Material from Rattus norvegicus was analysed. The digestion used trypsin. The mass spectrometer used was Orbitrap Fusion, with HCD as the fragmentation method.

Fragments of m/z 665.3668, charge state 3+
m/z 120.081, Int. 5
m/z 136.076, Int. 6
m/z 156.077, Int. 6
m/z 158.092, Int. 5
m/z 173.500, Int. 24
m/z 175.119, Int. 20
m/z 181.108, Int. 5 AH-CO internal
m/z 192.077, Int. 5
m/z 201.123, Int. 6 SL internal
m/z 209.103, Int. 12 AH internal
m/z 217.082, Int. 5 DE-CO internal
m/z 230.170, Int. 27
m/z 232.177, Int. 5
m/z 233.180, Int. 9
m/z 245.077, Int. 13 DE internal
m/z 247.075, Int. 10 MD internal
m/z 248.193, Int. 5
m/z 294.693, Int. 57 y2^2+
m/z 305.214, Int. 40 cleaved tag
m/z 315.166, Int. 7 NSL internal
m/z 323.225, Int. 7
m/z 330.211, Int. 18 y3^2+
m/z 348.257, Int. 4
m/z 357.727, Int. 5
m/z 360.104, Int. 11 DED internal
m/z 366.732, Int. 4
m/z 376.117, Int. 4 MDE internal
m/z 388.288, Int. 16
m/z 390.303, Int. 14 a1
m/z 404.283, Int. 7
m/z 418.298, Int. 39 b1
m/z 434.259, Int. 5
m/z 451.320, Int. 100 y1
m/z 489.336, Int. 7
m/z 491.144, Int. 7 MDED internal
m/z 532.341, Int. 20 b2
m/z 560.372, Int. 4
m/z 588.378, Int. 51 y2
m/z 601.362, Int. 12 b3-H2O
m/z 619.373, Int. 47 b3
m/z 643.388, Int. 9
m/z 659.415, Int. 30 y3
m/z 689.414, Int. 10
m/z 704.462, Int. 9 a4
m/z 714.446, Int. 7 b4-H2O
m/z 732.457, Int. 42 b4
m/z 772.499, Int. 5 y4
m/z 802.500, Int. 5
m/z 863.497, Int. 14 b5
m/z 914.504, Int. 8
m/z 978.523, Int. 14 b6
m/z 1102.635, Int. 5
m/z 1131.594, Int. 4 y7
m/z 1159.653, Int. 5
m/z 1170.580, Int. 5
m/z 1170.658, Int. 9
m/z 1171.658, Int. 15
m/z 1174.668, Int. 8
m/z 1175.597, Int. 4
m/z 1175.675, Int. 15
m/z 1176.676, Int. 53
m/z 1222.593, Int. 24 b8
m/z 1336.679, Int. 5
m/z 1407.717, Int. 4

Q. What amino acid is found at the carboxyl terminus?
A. Lysine (K).

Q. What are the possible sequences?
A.
#1 [TMTpro]-INSLMDEDIAHK[TMTpro] - firm, 99%

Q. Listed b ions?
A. b1, b2, b3, b4, b5, b6 and b8.

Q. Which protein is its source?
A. Glutamate receptor ionotropic, delta-1 (Grid1, Q62640), residues 880 to 891.

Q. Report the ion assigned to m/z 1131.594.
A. It is y7 at m/z 1131.594: the last 7 residues (DEDIAHK), charge 1+.

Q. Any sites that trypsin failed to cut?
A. Missed cleavages: none.